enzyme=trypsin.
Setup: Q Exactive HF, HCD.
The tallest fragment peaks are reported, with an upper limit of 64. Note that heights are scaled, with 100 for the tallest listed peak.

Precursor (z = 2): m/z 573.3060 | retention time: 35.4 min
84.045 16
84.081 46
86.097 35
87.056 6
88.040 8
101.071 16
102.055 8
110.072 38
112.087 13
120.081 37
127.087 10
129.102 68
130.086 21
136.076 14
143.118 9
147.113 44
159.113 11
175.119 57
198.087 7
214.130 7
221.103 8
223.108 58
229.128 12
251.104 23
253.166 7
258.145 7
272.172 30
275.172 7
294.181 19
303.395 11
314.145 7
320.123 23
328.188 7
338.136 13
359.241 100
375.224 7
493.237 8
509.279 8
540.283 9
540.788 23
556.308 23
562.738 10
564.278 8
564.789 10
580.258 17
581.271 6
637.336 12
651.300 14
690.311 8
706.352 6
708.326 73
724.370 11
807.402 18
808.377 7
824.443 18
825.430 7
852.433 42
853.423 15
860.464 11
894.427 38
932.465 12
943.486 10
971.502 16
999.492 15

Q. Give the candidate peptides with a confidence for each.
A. (+57.02)-RPPTAGSQFK
P(correct): 0.85

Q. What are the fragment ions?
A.
- 147.113: y1
- 294.181: y2
- 932.465: y9
- 214.130: b1
- 509.279: b4
- 637.336: b6
- 724.370: b7
- 852.433: b8
- 999.492: b9
- 129.102: y1-H2O
- 130.086: y1-NH3
- 706.352: b7-H2O
- 971.502: a9
- 564.789: precursor-NH3++
- 84.045: immonium Q-NH3
- 84.081: immonium K-NH3
- 101.071: immonium Q
- 112.087: immonium R-NH3
- 120.081: immonium F

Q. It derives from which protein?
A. Unconventional myosin-Ib (MYO1B, O43795), residues 566 to 575.

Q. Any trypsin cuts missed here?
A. Missed cleavages: none.